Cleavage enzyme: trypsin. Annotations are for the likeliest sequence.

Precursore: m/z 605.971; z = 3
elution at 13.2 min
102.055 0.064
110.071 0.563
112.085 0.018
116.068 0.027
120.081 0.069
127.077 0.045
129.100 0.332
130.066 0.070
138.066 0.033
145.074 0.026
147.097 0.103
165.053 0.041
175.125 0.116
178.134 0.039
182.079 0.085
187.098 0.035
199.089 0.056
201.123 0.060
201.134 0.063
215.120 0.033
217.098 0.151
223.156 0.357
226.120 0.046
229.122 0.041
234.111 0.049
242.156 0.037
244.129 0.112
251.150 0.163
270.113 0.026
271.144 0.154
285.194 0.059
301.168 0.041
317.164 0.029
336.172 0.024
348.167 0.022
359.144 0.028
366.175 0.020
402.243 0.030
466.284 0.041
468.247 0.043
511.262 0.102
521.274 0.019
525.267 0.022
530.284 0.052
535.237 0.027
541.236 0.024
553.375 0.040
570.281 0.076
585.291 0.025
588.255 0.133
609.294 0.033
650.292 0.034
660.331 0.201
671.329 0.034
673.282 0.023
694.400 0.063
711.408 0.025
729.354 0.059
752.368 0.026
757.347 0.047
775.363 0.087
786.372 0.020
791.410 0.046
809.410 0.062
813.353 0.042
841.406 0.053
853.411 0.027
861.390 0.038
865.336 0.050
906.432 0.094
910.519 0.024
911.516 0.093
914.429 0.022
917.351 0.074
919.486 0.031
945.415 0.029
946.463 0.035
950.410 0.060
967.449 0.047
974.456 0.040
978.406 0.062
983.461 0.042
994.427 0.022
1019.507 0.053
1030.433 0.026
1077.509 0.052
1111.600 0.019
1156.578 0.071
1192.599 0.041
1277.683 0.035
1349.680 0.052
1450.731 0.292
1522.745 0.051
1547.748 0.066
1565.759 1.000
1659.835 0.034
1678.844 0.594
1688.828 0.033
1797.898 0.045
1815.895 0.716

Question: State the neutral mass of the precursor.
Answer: It is 1814.891 Da, since (m/z − 1.00728) × 3 gives that value.

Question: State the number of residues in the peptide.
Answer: Residues: 16.

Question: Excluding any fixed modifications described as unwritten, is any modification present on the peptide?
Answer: Yes, it bears deamidation on N10.

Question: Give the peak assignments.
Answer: 102.055 [immonium E]; 110.071 [immonium H]; 223.156 [a2]; 226.120 [int(TAA-H2O)]; 244.129 [int(TAA)]; 251.150 [b2]; 348.167 [b3-H2O]; 366.175 [b3]; 402.243 [y4]; 521.274 [b9++]; 570.281 [b10-NH3++]; 609.294 [b6]; 660.331 [y6]; 757.347 [y7-H2O]; 775.363 [y7]; 914.429 [y8-NH3]; 1077.509 [y9-NH3]; 1156.578 [b10]; 1349.680 [y12]; 1450.731 [y13]; 1547.748 [y14-H2O]; 1565.759 [y14]; 1678.844 [y15]; 1815.895 [precursor]

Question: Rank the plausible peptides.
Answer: HIDTAAIYRN(deam)EEAVGR 99%

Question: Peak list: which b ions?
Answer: b2, b3, b6, b9 and b10.

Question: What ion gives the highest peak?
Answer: mz=1565.759; ion=y14; description=the last 14 residues (DTAAIYRNEEAVGR), charge 1+